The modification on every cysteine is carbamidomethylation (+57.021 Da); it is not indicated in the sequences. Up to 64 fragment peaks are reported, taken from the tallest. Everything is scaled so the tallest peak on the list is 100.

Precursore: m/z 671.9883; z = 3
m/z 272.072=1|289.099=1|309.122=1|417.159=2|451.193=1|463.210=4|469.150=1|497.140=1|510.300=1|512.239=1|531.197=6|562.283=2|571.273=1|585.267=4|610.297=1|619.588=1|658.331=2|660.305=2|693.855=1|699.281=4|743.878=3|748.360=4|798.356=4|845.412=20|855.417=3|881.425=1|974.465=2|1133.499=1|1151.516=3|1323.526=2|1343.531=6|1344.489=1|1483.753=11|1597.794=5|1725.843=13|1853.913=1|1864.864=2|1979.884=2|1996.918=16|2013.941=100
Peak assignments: {"y4": 463.21, "y5": 562.28, "y6": 748.36, "y7": 845.41, "y8": 974.47, "y11^2": 658.33, "y12^2": 693.86, "y13": 1483.75, "y14": 1597.79, "y15": 1725.84, "y16": 1853.91, "b2": 289.10, "b3": 417.16, "b4": 531.20, "b6": 699.28, "b7": 798.36, "b10^2": 585.27, "b2-NH3": 272.07, "b9-NH3^2": 512.24, "b10-H2O": 1151.52, "p": 2013.94, "int(PAVNK)": 510.30}
Proposed sequence: CQQNPAVNKEPWVSNDK
Probability correct: 99%
Theoretical neutral mass: 2012.9374 Da
Error: +2.8 ppm
Matched intensity: 80%
Cleavages seen: 12 of 16
Protein: Cycloartenol synthase-like protein (Amuc_0525, B2UNZ3)
Neutral mass: 2012.943 Da
Residues whose order the peaks leave open: N8-K9, S14-K17

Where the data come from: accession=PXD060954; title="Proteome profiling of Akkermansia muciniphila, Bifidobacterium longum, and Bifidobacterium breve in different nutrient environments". Biological source: Akkermansia muciniphila ATCC BAA-835. Recorded for this sample: strain: ATCC BAA-835; treatment: monoculture; medium: BHI base medium; material: cell pellet; time: 24 h. Enzyme: trypsin. MS/MS acquired on timsTOF Pro.